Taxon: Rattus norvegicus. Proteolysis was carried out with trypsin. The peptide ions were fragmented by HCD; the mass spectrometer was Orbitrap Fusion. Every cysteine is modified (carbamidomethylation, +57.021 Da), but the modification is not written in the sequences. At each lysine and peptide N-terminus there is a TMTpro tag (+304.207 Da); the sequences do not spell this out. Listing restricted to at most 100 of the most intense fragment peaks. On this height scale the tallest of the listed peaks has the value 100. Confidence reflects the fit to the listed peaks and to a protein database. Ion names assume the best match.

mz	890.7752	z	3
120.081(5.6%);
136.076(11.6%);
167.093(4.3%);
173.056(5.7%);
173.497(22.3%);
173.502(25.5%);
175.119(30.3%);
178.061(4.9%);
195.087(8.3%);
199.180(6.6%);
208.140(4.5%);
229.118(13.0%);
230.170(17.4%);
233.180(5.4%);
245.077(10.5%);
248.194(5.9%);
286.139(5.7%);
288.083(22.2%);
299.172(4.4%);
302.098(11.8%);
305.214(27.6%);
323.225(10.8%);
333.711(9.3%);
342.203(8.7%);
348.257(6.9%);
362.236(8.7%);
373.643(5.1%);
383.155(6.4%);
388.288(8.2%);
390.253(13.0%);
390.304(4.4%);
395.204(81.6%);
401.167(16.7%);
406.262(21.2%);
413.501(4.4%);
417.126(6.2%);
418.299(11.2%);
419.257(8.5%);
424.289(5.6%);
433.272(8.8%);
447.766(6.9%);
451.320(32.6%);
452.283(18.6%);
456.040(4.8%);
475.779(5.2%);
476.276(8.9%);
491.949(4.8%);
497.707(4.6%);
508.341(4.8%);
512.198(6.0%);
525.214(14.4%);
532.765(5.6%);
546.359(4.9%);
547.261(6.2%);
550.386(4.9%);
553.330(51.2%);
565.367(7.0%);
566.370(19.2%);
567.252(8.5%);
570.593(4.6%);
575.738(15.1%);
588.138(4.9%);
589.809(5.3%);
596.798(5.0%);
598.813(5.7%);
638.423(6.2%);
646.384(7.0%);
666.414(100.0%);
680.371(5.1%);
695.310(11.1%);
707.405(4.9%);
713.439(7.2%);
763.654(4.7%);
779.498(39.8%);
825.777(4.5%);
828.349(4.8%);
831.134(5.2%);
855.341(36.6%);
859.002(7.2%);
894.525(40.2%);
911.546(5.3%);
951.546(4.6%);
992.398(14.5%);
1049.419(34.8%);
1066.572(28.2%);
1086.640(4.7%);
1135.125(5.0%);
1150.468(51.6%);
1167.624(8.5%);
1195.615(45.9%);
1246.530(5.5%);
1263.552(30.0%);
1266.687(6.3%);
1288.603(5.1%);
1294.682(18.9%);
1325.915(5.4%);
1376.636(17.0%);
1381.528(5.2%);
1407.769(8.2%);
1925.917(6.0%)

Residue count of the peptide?
Residue count: 21.

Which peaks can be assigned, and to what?
666.414  b3
395.204  y3
1150.468  y10
553.330  b2
1195.615  b8
894.525  b5
779.498  b4
855.341  y7
1049.419  y9
175.119  y1
1263.552  y11
1066.572  b7
305.214  cleaved tag
288.083  internal DGD
406.262  b1
1294.682  b9
1376.636  y12
401.167  internal LDGD
575.738  y10^2
992.398  y8
525.214  y9^2
229.118  internal LD
302.098  internal GDE
136.076  imm. Y
695.310  y6
245.077  internal DE
342.203  internal LLD
1167.624  a8
567.252  y5
195.087  internal GH
1407.769  b10
1266.687  a9
417.126  internal DGDE
638.423  a3
286.139  internal LDG
173.056  internal DG
120.081  imm. F
1246.530  y11-17
951.546  b6
167.093  internal GH-28

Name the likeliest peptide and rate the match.
TFLLDGDEVIITGHCQGDGYR
ID confidence: firm, 99%

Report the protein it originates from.
Fumarylacetoacetase (Fah, P25093), residues 382 to 402.

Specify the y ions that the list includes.
y1, y3, y5, y6, y7, y8, y9, y10, y11 and y12.

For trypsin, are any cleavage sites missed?
It has none.